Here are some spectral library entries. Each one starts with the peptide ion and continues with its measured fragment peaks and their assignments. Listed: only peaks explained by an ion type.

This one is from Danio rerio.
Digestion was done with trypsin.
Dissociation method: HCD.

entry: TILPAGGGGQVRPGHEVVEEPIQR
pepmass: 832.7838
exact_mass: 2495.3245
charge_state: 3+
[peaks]
1085.06 <1.000>[y21++] 187.14 <0.596>[a2] 215.14 <0.525>[b2] 1001.02 <0.474>[y19++] 723.71 <0.445>[y21+++] 1036.54 <0.352>[y20++] 1142.11 <0.162>[y22++ M+1] 513.32 <0.112>[y4]
972.51 <0.109>[y18++] 761.74 <0.108>[y22+++ M+1] 1141.61 <0.106>[y22++] 1076.55 <0.079>[y21-NH3++] 944.00 <0.069>[y17++] 761.41 <0.064>[y22+++] 870.47 <0.063>[y7] 642.36 <0.063>[y5]
328.22 <0.056>[b3] 175.12 <0.054>[y1] 771.40 <0.051>[y6] 969.54 <0.046>[y8] 226.12 <0.043>[internal PAG] 1389.72 <0.041>[y12] 915.49 <0.033>[y16++] 183.15 <0.030>[internal LP-CO]
773.41 <0.028>[y13++] 822.95 <0.028>[y14++] 211.14 <0.028>[internal LP] 1028.03 <0.022>[y20-NH3++] 1076.06 <0.020>[y21-H2O++] 283.14 <0.020>[internal PAGG] 1098.58 <0.019>[y9] 1528.78 <0.018>[y13-NH3]
282.18 <0.018>[internal LPA] 695.36 <0.016>[y12++] 496.29 <0.015>[y4-NH3] 886.97 <0.015>[y15++] 310.21 <0.011>[b3-H2O] 339.20 <0.011>[internal PIQ] 286.15 <0.010>[y2-NH3]
Estimated confidence: very strong

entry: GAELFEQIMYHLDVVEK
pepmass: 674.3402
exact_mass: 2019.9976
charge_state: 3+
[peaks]
258.11 <1.000>[b3] 1133.57 <0.502>[y9] 1002.53 <0.358>[y8] 839.46 <0.346>[y7] 258.15 <0.332>[y2-H2O] 405.18 <0.327>[internal FEQ] 215.14 <0.318>[internal EL-CO] 679.35 <0.315>[y11-NH3++]
277.12 <0.312>[internal FE] 276.16 <0.281>[y2] 233.17 <0.250>[internal LF-CO] 243.14 <0.231>[internal EL] 702.41 <0.222>[y6] 1246.66 <0.213>[y10] 826.42 <0.209>[y13++ M+1] 240.10 <0.194>[b3-H2O]
589.32 <0.181>[y5] 567.29 <0.176>[y9++] 249.12 <0.169>[internal FE-CO] 518.26 <0.144>[b5] 371.19 <0.138>[b4] 743.38 <0.135>[y12-H2O++] 375.22 <0.126>[y3] 201.09 <0.122>[internal AE]
678.85 <0.122>[y11-H2O++] 623.83 <0.121>[y10++] 474.29 <0.115>[y4] 1357.67 <0.114>[y11-NH3] 390.20 <0.113>[internal ELF] 825.92 <0.106>[y13++] 465.25 <0.106>[internal HLDV] 343.20 <0.105>[a4]
490.27 <0.096>[a5] 501.77 <0.093>[y8++] 261.16 <0.090>[internal LF] 242.15 <0.085>[internal QI] 214.16 <0.083>[internal QI-CO] 225.12 <0.082>[internal EL-H2O] 366.18 <0.078>[internal HLD]
Estimated confidence: very strong

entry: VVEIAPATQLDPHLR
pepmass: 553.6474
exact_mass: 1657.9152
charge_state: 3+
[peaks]
522.32 <1.000>[y4] 171.15 <0.794>[a2] 199.14 <0.434>[b2] 574.32 <0.313>[y10++] 1147.63 <0.245>[y10] 979.53 <0.242>[y8] 169.10 <0.228>[internal AP] 215.14 <0.223>[internal EI-CO]
328.19 <0.212>[b3] 750.43 <0.185>[y6] 637.34 <0.180>[y5] 229.12 <0.151>[internal VE] 878.49 <0.150>[y7] 1050.57 <0.142>[y9] 626.32 <0.127>[internal PATQLD] 243.13 <0.109>[internal EI]
175.12 <0.099>[y1] 609.84 <0.097>[y11++] 270.15 <0.083>[internal PAT] 565.31 <0.083>[y10-H2O++] 261.66 <0.080>[y4++] 342.20 <0.075>[internal VEI] 398.20 <0.068>[internal PATQ] 490.27 <0.064>[y8++]
201.12 <0.058>[internal VE-CO] 230.11 <0.056>[internal TQ] 252.13 <0.051>[internal PAT-H2O] 1218.66 <0.051>[y11] 505.29 <0.045>[y4-NH3] 314.17 <0.038>[internal EIA] 225.12 <0.038>[internal EI-H2O] 296.16 <0.036>[internal EIA-H2O]
240.14 <0.036>[internal APA] 511.29 <0.034>[internal PATQL] 288.20 <0.034>[y2] 441.27 <0.032>[b4] 413.24 <0.030>[internal VEIA] 235.12 <0.030>[internal PH] 861.46 <0.028>[y7-NH3] 601.33 <0.028>[y11-H2O++ M+1]
425.26 <0.028>[y3] 413.28 <0.025>[a4] 481.27 <0.024>[y8-H2O++] 525.79 <0.024>[y9++] 185.13 <0.024>[internal IA] 458.23 <0.023>[internal TQLD] 600.83 <0.022>[y11-H2O++] 962.51 <0.022>[y8-NH3]
431.24 <0.022>[y7-NH3++] 157.13 <0.021>[internal IA-CO] 173.09 <0.020>[internal AT] 212.10 <0.018>[internal TQ-H2O] 1033.55 <0.017>[y9-NH3]
Estimated confidence: very strong

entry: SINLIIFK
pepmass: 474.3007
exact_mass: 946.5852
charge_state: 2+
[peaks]
173.13 <1.000>[a2] 341.22 <0.228>[internal INL] 747.48 <0.225>[y6] 294.18 <0.158>[y2] 228.13 <0.157>[internal IN] 407.27 <0.139>[y3] 201.12 <0.116>[b2] 120.08 <0.085>[Imm-F]
147.11 <0.084>[y1] 200.14 <0.076>[internal IN-CO] 520.35 <0.071>[y4] 129.10 <0.059>[y1-H2O] 454.30 <0.058>[internal INLI] 633.43 <0.051>[y5] 227.18 <0.049>[internal LI] 315.17 <0.047>[b3]
130.09 <0.038>[y1-NH3] 730.45 <0.037>[y6-NH3] 199.18 <0.028>[internal LI-CO] 233.17 <0.024>[internal IF-CO] 276.17 <0.020>[y2-H2O] 428.25 <0.017>[b4] 340.26 <0.015>[internal LII] 261.16 <0.014>[internal IF]
183.11 <0.014>[b2-H2O]
Estimated confidence: very strong

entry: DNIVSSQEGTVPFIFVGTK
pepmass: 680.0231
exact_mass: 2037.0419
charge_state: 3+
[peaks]
908.53 <1.000>[y8] 230.08 <0.879>[b2] 343.16 <0.400>[b3] 454.77 <0.251>[y8++] 551.32 <0.222>[y5] 664.40 <0.189>[y6] 811.47 <0.168>[y7] 358.21 <0.158>[internal PFI]
404.25 <0.127>[y4] 442.23 <0.126>[b4] 315.17 <0.122>[a3] 305.18 <0.120>[y3] 505.28 <0.119>[internal PFIF] 327.13 <0.110>[internal SQE-H2O] 402.20 <0.107>[internal VSSQ] 345.14 <0.104>[internal SQE]
202.08 <0.100>[a2] 303.13 <0.092>[internal SSQ] 213.05 <0.082>[b2-NH3]
Estimated confidence: very strong